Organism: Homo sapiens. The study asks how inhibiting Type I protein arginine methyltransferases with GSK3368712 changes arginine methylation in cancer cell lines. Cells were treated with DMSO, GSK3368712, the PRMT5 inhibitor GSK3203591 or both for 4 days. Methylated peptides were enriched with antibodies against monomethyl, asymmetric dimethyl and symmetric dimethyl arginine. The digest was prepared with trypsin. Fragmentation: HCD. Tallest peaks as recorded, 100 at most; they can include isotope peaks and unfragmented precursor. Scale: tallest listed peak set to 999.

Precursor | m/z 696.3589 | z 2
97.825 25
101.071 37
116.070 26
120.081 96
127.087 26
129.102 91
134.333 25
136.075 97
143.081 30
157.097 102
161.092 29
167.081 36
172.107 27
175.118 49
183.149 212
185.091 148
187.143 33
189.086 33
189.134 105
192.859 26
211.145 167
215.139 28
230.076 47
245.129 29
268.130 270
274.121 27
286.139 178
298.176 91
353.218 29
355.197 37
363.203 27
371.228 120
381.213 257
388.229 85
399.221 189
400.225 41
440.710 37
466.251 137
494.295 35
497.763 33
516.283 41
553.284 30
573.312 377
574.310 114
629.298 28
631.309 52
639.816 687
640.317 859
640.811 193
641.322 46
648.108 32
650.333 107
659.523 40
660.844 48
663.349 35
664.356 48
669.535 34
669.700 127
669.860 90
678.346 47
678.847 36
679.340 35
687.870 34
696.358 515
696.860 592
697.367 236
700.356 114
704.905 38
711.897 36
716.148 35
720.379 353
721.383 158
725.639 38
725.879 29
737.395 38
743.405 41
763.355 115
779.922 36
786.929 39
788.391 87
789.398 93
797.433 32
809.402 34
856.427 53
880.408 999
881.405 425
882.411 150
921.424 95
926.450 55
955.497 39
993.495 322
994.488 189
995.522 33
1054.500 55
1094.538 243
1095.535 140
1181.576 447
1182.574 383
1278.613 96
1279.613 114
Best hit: IPSTIC[Carbamidomethyl]FGQGAAR[Methyl] (confidence 99%)
Modifications: carbamidomethylation on C6 and methylation on R13; Monoisotopic mass: 1390.7027 Da; Bonds covered: 10 of 12; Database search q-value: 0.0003; Neutral mass: 1390.703 Da
Fragment ions:
- 880.408: y8
- 640.317: y12^2 isotope
- 639.816: y12^2
- 696.860: precursor^2 isotope
- 696.358: precursor^2
- 1181.576: y11
- 881.405: y8 isotope
- 1182.574: y11 isotope
- 573.312: y6
- 720.379: y7
- 993.495: y9
- 268.130: int PST-H2O
- 381.213: b4-H2O
- 1094.538: y10
- 697.367: precursor^2 2nd isotope
- 183.149: a2
- 399.221: b4
- 286.139: int PST
- 211.145: b2
- 721.383: y7 isotope
- 882.411: y8 2nd isotope
- 185.091: int PS
- 1095.535: y10 isotope
- 371.228: a4
- 1279.613: y12 isotope
- 574.310: y6 isotope
- 189.134: y1
- 157.097: int PS-CO
- 120.081: immonium F
- 1278.613: y12
- 298.176: b3
- 388.229: y4
- 631.309: y12-NH3^2
- 400.225: b4 isotope
- 516.283: y5
- 440.710: y8^2
- 101.071: immonium Q
- 167.081: int PS-H2O
- 494.295: b5-H2O
- 187.143: int TI-CO
- 189.086: int ST
- 143.081: int AA
- 161.092: int ST-CO
- 215.139: int TI
- 274.121: int IC[Carbamidomethyl]
- 172.107: y1-NH3